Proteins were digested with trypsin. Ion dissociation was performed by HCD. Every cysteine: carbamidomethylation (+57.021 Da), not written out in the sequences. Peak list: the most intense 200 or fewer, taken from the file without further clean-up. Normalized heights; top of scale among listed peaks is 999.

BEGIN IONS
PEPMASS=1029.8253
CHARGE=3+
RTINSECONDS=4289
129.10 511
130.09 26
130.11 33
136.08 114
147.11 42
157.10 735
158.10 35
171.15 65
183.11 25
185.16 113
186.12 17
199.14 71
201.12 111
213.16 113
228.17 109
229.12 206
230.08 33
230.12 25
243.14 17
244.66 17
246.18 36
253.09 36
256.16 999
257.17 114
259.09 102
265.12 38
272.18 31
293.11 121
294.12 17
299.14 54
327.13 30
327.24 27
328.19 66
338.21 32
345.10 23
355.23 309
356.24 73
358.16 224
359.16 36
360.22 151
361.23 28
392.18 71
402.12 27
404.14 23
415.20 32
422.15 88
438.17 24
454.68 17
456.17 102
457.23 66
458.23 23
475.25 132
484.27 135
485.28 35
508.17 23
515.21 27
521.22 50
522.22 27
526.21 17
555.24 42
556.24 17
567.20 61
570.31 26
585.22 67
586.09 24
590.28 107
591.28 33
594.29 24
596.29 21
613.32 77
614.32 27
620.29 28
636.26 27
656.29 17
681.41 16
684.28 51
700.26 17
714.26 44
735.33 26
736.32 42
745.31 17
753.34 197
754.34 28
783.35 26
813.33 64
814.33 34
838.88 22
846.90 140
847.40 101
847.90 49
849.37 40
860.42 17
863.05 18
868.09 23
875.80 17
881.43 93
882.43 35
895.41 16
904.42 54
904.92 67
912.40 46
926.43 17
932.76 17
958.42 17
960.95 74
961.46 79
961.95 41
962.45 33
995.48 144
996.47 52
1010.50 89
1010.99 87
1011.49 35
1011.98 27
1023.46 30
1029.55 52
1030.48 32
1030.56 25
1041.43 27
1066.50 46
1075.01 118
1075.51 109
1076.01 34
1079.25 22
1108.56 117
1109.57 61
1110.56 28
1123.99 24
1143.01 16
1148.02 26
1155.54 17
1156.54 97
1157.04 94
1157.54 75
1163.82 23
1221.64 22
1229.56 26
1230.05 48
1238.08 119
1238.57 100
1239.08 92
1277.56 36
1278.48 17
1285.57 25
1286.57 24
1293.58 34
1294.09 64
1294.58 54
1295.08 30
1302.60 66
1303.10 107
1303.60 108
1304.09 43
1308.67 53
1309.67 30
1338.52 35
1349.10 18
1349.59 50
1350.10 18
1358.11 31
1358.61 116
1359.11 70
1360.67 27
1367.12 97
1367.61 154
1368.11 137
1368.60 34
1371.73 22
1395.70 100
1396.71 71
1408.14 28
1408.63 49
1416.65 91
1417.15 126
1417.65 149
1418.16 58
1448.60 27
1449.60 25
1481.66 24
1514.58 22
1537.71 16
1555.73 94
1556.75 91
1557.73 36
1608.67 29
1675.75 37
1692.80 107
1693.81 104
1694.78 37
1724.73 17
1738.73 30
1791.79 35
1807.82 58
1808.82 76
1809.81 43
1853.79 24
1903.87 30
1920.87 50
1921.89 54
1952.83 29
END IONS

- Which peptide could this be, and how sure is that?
  [Carbamyl]-LVVEEYYEVLDHCSSILNKYDDNVK
Chance of being right: 0.99

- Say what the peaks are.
  129.10: a(1)+ | 130.09: y(1)-NH3+ | 130.11: a(1)+ isotope | 136.08: Imm-Y | 147.11: y(1)+ | 157.10: b(1)+ | 158.10: b(1)+ isotope | 171.15: int(VV-CO) | 183.11: int(SI-H2O) | 185.16: int(VL-CO) | 199.14: int(VV) | 201.12: int(SI) | 213.16: int(VL) | 228.17: a(2)+ | 229.12: int(VE) | 230.08: int(DN) | 230.12: int(VE) isotope | 243.14: int(NK) | 246.18: y(2)+ | 253.09: int(DH) | 256.16: b(2)+ | 257.17: b(2)+ isotope | 259.09: int(EE) | 265.12: int(EY-CO) | 293.11: int(EY) | 294.12: int(EY) isotope | 299.14: int(YY-CO) | 327.13: int(YY) | 327.24: a(3)+ | 328.19: int(VVE) | 345.10: int(DDN) | 355.23: b(3)+ | 356.24: b(3)+ isotope | 358.16: int(VEE) | 359.16: int(VEE) isotope | 360.22: y(3)+ | 361.23: y(3)+ isotope | 392.18: int(YEV) | 404.14: int(EEY-H2O) | 422.15: int(EEY) | 438.17: int(EYY-H2O) | 456.17: int(EYY) | 457.23: int(VVEE) | 458.23: int(VVEE) isotope | 475.25: y(4)+ | 484.27: b(4)+ | 485.28: b(4)+ isotope | 508.17: int(YDDN) | 521.22: int(VEEY) | 522.22: int(KYDD) | 526.21: int(LDHC) | 555.24: int(YYEV) | 556.24: int(YYEV) isotope | 585.22: int(EEYY) | 590.28: y(5)+ | 591.28: y(5)+ isotope | 613.32: b(5)+ | 614.32: b(5)+ isotope | 735.33: y(6)-H2O+ | 736.32: y(6)-NH3+ | 753.34: y(6)+ | 754.34: y(6)+ isotope | 846.90: y(14)++ | 847.40: y(14)++ isotope | 847.90: y(14)++ 2nd isotope | 881.43: y(7)+ | 882.43: y(7)+ isotope | 895.41: y(15)-H2O++ | 904.42: y(15)++ | 904.92: y(15)++ isotope | 960.95: y(16)++ | 961.46: y(16)++ isotope | 961.95: y(16)++ 2nd isotope | 962.45: y(16)++ 3rd isotope | 995.48: y(8)+ | 996.47: y(8)+ isotope | 1010.50: y(17)++ | 1010.99: y(17)++ isotope | 1011.49: y(17)++ 2nd isotope | 1066.50: y(18)-NH3++ | 1075.01: y(18)++ | 1075.51: y(18)++ isotope | 1076.01: y(18)++ 2nd isotope | 1108.56: y(9)+ | 1109.57: y(9)+ isotope | 1148.02: y(19)-NH3++ | 1156.54: y(19)++ | 1157.04: y(19)++ isotope | 1157.54: y(19)++ 2nd isotope | 1221.64: y(10)+ | 1229.56: y(20)-NH3++ | 1238.08: y(20)++ | 1238.57: y(20)++ isotope | 1239.08: y(20)++ 2nd isotope | 1293.58: y(21)-H2O++ | 1294.09: y(21)-NH3++ | 1294.58: y(21)-NH3++ isotope | 1295.08: y(21)-NH3++ 2nd isotope | 1302.60: y(21)++ | 1303.10: y(21)++ isotope | 1303.60: y(21)++ 2nd isotope | 1304.09: y(21)++ 3rd isotope | 1308.67: y(11)+ | 1309.67: y(11)+ isotope | 1358.11: y(22)-H2O++ | 1358.61: y(22)-NH3++ | 1359.11: y(22)-NH3++ isotope | 1367.12: y(22)++ | 1367.61: y(22)++ isotope | 1368.11: y(22)++ 2nd isotope | 1395.70: y(12)+ | 1396.71: y(12)+ isotope | 1408.14: y(23)-NH3++ | 1408.63: y(23)-NH3++ isotope | 1416.65: y(23)++ | 1417.15: y(23)++ isotope | 1417.65: y(23)++ 2nd isotope | 1418.16: y(23)++ 3rd isotope | 1555.73: y(13)+ | 1556.75: y(13)+ isotope | 1692.80: y(14)+ | 1693.81: y(14)+ isotope | 1807.82: y(15)+ | 1808.82: y(15)+ isotope | 1809.81: y(15)+ 2nd isotope | 1903.87: y(16)-NH3+

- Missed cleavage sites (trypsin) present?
  1, after K19.